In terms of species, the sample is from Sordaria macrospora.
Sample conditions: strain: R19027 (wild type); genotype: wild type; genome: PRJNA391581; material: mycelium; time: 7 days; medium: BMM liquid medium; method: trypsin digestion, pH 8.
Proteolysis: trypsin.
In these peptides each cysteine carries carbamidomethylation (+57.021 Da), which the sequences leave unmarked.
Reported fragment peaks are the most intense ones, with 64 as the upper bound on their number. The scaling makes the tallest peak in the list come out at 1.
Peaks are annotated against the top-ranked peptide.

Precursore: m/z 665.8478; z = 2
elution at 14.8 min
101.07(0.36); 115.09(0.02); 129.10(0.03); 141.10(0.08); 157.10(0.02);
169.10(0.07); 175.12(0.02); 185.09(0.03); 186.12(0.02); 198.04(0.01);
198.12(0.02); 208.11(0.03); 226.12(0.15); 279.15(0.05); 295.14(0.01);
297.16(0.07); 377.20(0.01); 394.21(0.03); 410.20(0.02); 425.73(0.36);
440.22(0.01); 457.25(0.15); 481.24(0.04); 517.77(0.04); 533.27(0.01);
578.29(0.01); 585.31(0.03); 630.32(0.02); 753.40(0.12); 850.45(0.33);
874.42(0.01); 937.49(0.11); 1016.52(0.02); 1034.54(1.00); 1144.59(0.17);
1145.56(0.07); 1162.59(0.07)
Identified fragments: 175.12 (y(1) +R), 457.25 (y(4) +PGQ), 585.31 (y(5) +Q), 753.40 (y(7) +PA), 377.20 (y(7)^2), 850.45 (y(8) +P), 425.73 (y(8)^2), 937.49 (y(9) +S), 1034.54 (y(10) +P), 517.77 (y(10)^2), 1162.59 (y(11) +Q), 630.32 (y(12)^2 +P), 169.10 (b(2) +AP), 297.16 (b(3) +Q), 394.21 (b(4) +P), 481.24 (b(5) +S), 578.29 (b(6) +P), 440.22 (y(4)-NH3), 1144.59 (y(11)-H2O), 1145.56 (y(11)-NH3), 279.15 (b(3)-H2O), 141.10 (a(2)), 157.10 (int PS-CO), 185.09 (int PS), 198.12 (int PQ-CO), 226.12 (int PQ)
Assignment: APQPSPPAQPGQR
Conf.: confident
PTMs: none | Cleavages seen: 9 of 12 | Source protein: non-specific serine/threonine protein kinase (SMACR_06180, A0A8S8ZRN2) | Measured neutral mass: 1329.681 Da